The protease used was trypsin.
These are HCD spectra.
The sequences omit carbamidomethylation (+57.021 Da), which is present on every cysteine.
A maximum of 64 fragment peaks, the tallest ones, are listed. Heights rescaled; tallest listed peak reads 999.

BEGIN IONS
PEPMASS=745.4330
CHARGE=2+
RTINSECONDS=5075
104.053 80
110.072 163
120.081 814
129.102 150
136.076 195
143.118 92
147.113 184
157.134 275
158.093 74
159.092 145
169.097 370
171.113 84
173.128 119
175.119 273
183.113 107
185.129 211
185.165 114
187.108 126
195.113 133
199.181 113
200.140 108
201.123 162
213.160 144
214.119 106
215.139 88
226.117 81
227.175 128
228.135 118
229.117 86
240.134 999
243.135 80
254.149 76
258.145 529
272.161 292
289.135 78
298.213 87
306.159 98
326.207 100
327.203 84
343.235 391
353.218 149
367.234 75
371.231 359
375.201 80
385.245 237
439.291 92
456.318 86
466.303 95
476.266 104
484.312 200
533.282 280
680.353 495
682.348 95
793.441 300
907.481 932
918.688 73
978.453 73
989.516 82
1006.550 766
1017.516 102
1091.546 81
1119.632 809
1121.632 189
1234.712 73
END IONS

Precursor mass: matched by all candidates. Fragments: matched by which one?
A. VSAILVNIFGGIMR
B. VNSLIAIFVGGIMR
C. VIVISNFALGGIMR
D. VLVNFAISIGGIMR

The answer is A, VSAILVNIFGGIMR.

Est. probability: 99%
Ion assignments: 104.053 -> imm(M), 120.081 -> imm(F), 143.118 -> internal-GI-CO, 157.134 -> internal-AI-CO, 158.093 -> y1-NH3, 169.097 -> b2-H2O, 171.113 -> internal-GI, 175.119 -> y1, 185.129 -> internal-AI, 185.165 -> internal-LV-CO, 187.108 -> b2, 199.181 -> internal-IL-CO, 200.140 -> internal-NI-CO, 213.160 -> internal-LV, 214.119 -> internal-VN, 227.175 -> internal-IL, 228.135 -> internal-NI, 240.134 -> b3-H2O, 254.149 -> internal-SAI-H2O, 258.145 -> b3, 272.161 -> internal-SAI, 289.135 -> y2-NH3, 298.213 -> internal-AIL, 306.159 -> y2, 327.203 -> internal-LVN, 343.235 -> a4, 353.218 -> b4-H2O, 371.231 -> b4, 375.201 -> internal-NIF, 385.245 -> internal-SAIL, 456.318 -> a5, 466.303 -> b5-H2O, 476.266 -> y4, 484.312 -> b5, 533.282 -> y5, 680.353 -> y6, 793.441 -> y7, 907.481 -> y8, 989.516 -> y9-NH3, 1006.550 -> y9, 1119.632 -> y10